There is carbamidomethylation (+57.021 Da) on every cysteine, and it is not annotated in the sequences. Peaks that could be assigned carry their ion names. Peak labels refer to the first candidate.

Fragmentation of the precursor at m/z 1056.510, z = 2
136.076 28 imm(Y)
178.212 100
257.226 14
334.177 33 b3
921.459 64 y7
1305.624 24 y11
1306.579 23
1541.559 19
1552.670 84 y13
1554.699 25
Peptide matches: {"GLYLICSGPTEPEMFELR": 0.60, "something unlisted": 0.40}
Measured neutral mass: 2111.005 Da

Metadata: Species in the dataset: Spodoptera frugiperda and Trichoplusia ni. Protease used: trypsin. Where isotope peaks gave a fragment's charge, it was converted to its singly charged m/z.